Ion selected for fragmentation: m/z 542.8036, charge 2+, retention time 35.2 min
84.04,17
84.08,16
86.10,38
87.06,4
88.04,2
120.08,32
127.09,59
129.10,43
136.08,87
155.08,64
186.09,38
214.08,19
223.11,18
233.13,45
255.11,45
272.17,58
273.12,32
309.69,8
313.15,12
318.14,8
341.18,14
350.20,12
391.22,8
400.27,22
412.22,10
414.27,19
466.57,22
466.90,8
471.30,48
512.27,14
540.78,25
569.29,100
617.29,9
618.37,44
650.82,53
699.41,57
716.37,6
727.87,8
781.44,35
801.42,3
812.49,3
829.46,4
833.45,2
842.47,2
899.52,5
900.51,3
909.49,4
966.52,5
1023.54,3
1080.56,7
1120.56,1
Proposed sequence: ANSLPSTPAVK, probability 90%
PTMs: none; Formula: C47H81N13O16; Monoisotopic mass: 1083.5924 Da; Precursor error: +0.2 ppm; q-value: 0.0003; Source protein: Zinc finger protein 318 (Znf318, Q99PP2); Observed mass: 1083.593 Da; Residues whose order the peaks leave open: A1-N2, P5-T7, P8-K11
Ions assigned: 699.41 = y7 | 255.11 = b3-H2O | 129.10 = y1-H2O | 86.10 = imm. L/I | 186.09 = b2 | 273.12 = b3 | 414.27 = y4 | 84.08 = imm. K-NH3 | 350.20 = y7++ | 412.22 = internal-NSLP | 899.52 = y9 | 87.06 = imm. N | 812.49 = y8

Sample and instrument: The sample was obtained from Mus musculus. Sample conditions: material: nuclear extract; extract: GFP-trap immunoprecipitate. Proteins were cut into peptides with trypsin. Peptides were fragmented with HCD and the spectra were recorded on Q Exactive HF-X.